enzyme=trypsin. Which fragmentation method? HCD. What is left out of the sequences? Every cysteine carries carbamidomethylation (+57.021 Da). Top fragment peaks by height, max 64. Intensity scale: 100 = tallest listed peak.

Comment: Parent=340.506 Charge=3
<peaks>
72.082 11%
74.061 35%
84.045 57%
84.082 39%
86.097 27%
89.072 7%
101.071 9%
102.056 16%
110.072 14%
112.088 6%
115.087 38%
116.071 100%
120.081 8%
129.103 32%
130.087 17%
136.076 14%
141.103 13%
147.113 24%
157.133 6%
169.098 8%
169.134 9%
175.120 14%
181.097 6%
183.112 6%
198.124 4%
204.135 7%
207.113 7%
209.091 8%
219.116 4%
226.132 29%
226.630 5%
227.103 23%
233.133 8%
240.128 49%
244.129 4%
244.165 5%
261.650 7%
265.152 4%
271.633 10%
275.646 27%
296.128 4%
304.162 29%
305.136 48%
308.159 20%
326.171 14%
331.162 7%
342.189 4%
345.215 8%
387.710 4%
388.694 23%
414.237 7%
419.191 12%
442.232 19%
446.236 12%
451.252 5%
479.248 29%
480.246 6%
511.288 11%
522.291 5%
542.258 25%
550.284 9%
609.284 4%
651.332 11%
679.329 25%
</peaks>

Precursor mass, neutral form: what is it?
The m/z less the proton mass (1.00728), all multiplied by 3, is 1018.496 Da.

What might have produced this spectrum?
{"RQGHAEPQP": "99%"}

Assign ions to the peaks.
[(116.071, "y(1)"), (84.045, "immonium E-H2O"), (240.128, "b(4)^2"), (479.248, "b(4)"), (275.646, "b(5)^2"), (679.329, "b(6)"), (227.103, "y(2)-NH3"), (388.694, "b(7)^2"), (102.056, "immonium E"), (110.072, "immonium H"), (651.332, "a(6)"), (550.284, "b(5)"), (101.071, "immonium Q"), (331.162, "b(6)-H2O^2"), (112.088, "immonium R-NH3"), (451.252, "a(4)"), (522.291, "a(5)"), (244.129, "y(2)"), (342.189, "b(3)")]

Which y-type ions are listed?
y1 and y2.

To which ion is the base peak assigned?
The m/z 116.071 peak is y(1), meaning the last residue (P), charge 1+.

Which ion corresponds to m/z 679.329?
At m/z 679.329 the ion is b(6), which denotes the first 6 residues (RQGHAE), charge 1+.

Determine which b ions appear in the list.
b3, b4, b5, b6 and b7.